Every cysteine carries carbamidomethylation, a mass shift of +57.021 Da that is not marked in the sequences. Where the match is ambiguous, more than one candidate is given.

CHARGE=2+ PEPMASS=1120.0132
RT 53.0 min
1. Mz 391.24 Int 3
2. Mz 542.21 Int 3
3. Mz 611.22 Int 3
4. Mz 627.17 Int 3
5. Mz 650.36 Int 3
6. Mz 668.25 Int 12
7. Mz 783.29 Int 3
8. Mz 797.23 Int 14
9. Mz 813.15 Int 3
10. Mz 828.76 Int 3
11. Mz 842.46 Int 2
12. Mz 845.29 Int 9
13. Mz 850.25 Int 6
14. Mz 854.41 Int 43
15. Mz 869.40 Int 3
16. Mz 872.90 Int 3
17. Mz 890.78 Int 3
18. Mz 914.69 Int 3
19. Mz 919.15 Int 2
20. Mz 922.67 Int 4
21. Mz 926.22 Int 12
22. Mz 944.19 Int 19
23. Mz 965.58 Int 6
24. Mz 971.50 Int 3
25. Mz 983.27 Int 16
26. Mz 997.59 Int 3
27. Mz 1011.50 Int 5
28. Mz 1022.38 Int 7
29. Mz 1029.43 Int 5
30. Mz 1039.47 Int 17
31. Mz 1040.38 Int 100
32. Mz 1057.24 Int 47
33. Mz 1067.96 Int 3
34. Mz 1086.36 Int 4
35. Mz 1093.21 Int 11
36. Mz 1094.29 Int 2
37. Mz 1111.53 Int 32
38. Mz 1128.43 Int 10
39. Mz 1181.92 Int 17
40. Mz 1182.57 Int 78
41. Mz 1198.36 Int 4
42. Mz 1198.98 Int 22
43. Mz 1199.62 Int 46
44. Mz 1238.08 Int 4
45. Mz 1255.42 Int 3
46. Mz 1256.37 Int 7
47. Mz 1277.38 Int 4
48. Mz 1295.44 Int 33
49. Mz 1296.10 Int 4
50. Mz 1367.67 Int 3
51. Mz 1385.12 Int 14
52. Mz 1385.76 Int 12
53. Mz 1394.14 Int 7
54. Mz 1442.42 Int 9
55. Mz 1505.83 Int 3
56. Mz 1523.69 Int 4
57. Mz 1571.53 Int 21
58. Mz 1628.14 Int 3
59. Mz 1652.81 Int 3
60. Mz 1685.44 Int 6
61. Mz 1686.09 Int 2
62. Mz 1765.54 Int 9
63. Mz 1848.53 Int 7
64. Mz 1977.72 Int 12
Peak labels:
391.24	y(3)+ +EDK
611.22	y(5)+ +GY
668.25	y(6)+ +G
797.23	y(7)+ +E
854.41	y(8)+ +G
983.27	y(9)+ +E
1040.38	y(10)+ +G
1182.57	y(12)+ +AA
1295.44	y(13)+ +L
1523.69	y(15)+ +EV
1765.54	y(17)+ +LE
845.29	b(8)+
944.19	b(9)+ +V
1057.24	b(10)+ +L
1128.43	b(11)+ +A
1199.62	b(12)+ +A
1256.37	b(13)+ +G
1385.76	b(14)+ +E
1442.42	b(15)+ +G
1571.53	b(16)+ +E
1848.53	b(19)+ +GGY
1977.72	b(20)+ +E
1022.38	y(10)-H2O+
1093.21	y(11)-H2O+
1277.38	y(13)-H2O+
926.22	b(9)-H2O+
1039.47	b(10)-H2O+
1367.67	b(14)-H2O+
1029.43	a(10)+
Peptide: AGMDVLEEVLAAGEGEGGYEDK (confident)
Theoretical neutral mass: 2237.9998 Da
Error: +5.4 ppm

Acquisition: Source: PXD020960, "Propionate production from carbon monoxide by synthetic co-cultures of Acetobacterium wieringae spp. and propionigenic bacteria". Organisms in this study: Acetobacterium wieringae and Anaerotignum neopropionicum DSM 3847. Conditions of this sample: strain: Acetobacterium wieringae strain JM + Anaerotignum neopropionicum DSM 3847; material: cell pellet; treatment: carbon monoxide with 20 mM acetate; medium: basal medium with 1 mM formate, 0.1 g/L yeast extract, 20 mM acetate, CO/N2/CO2 (50:30:20) headspace; time: day 15; extract: SDS lysate, in-gel trypsin digest; fraction: gel slice 3. The protein sample was treated with trypsin for digestion. The fragmentation method was CID, and the measurements were made on LTQ Orbitrap. Fragments were measured at unit resolution, so match them within 0.5 m/z.